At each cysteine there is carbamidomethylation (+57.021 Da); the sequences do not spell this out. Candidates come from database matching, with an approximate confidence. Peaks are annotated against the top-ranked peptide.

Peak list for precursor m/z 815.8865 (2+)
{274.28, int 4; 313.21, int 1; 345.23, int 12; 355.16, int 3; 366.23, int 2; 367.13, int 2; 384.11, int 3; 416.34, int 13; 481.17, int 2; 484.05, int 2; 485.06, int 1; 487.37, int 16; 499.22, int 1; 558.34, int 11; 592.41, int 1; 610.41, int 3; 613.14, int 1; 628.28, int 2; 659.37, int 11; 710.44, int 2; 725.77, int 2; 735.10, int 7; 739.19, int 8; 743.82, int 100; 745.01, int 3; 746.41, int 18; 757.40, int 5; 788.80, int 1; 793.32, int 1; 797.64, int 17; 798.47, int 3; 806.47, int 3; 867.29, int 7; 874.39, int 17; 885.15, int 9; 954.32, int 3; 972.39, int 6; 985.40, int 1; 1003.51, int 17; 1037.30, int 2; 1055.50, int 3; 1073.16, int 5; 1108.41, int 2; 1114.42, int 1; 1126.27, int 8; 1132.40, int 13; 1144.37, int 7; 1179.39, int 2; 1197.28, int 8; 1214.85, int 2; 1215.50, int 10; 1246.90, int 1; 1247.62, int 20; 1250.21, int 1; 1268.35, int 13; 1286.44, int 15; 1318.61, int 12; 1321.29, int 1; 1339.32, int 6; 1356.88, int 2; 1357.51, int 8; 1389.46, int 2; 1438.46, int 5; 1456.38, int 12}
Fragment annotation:
ion	m/z
y2 +VR	274.28
y3 +A	345.23
y4 +A	416.34
y5 +A	487.37
y6 +A	558.34
y7 +T	659.37
y8 +S	746.41
y9 +Q	874.39
y10 +E	1003.51
y11 +E	1132.40
y12 +D	1247.62
y13 +A	1318.61
y15++ +PA	743.82
b5	384.11
b7 +DE	628.28
b8 +E	757.40
b9 +Q	885.15
b10 +S	972.39
b12 +TA	1144.37
b13 +A	1215.50
b14 +A	1286.44
b15 +A	1357.51
b16 +V	1456.38
b6-H2O	481.17
b7-H2O	610.41
b8-H2O	739.19
b9-H2O	867.29
b10-H2O	954.32
b11-H2O	1055.50
b12-H2O	1126.27
b14-H2O	1268.35
b16-H2O	1438.46
Leading candidate: GSPAADEEQSTAAAAVR (0.99)
Modifications: none; Elemental formula: C65H107N21O28; Monoisotopic mass: 1629.7594 Da; Mass error: -0.6 ppm; Matched intensity: 81%; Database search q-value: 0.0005; Protein's organism: Oryza sativa; Precursor neutral mass: 1629.758 Da; Stretches of unproven order: G1-S2, P3-A4

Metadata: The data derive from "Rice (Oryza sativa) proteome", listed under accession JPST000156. The sample comes from Oryza sativa. Tryptic digests of cultured rice cell proteins, optionally fractionated by SCX or IEF; nanoLC-MS/MS on an LTQ Orbitrap hybrid ion trap-orbitrap. Sample details: material: undifferentiated cultured cells; extract: tryptic digest; fraction: SCX fraction 1. The proteins underwent trypsin digestion. Tandem mass spectra were obtained on LTQ Orbitrap. Fragments were measured at unit resolution, so match them within 0.5 m/z.